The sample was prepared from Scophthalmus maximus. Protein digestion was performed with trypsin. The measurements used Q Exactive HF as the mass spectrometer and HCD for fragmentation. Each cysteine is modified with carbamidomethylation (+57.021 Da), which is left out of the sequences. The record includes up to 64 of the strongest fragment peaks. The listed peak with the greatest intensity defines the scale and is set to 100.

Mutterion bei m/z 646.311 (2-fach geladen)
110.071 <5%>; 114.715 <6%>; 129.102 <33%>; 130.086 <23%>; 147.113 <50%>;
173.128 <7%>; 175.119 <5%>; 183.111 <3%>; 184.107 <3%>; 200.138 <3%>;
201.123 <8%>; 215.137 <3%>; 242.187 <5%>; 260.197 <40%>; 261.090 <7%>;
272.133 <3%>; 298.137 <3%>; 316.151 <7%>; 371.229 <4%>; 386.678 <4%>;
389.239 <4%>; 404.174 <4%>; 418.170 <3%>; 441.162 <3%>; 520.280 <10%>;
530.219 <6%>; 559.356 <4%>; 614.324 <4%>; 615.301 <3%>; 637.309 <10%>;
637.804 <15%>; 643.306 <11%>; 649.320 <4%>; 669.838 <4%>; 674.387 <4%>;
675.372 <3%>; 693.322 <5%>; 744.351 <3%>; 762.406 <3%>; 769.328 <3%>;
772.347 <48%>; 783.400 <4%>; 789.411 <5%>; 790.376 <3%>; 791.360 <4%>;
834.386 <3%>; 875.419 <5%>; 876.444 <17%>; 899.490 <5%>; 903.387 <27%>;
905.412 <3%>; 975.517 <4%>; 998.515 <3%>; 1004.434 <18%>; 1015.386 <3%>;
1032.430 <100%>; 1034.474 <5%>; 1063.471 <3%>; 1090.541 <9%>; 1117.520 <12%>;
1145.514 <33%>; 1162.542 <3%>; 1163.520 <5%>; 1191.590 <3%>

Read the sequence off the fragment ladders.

The precursor at m/z 646.311, charge 2+, has a neutral mass of 1290.607 Da.

We read the y series from the C-terminus, starting from water plus a proton (19.018):
y1 147.113: +128.095 = K
y2 260.197: +113.084 = L/I
y3 389.239: +129.042 = E
y4 520.280: +131.041 = M
y5 649.320: +129.040 = E
y6 762.406: +113.086 = L/I
Whole peptide (MH+) minus the last y ion: 529.21 = an unassigned stretch

b series, read from the N-terminus, beginning at a proton (1.007):
b2 272.133: +271.126 = a gap (could be D + R, in either order)
b4 530.219: +258.086 = maybe E + E
b5 643.306: +113.087 = L/I
b6 772.347: +129.041 = E
b7 903.387: +131.040 = M
b8 1032.430: +129.043 = E
b9 1145.514: +113.084 = L/I
Delta mass, final b ion to full peptide (MH+ minus water): 128.09 = K

So far the sequence reads <271.126><258.086>LEMELK, with masses in place of the unread parts. Read L as L or I.

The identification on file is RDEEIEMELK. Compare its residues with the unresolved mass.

Gap 271.126 -> RD (271.128)
Gap 258.086 -> EE (258.085)
The whole peptide comes to 1290.613 Da, against 1290.607 measured.

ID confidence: 0.99
Ions assigned:
129.102 y_1-H2O
130.086 y_1-NH3
147.113 y_1
242.187 y_2-H2O
260.197 y_2
261.090 EM internal
272.133 b_2
371.229 y_3-H2O
386.678 b_6++
389.239 y_3
520.280 y_4
530.219 b_4
637.309 parent-H2O++
637.804 parent-NH3++
643.306 b_5
649.320 y_5
744.351 a_6
762.406 y_6
772.347 b_6
903.387 b_7
1004.434 a_8
1032.430 b_8
1117.520 a_9
1145.514 b_9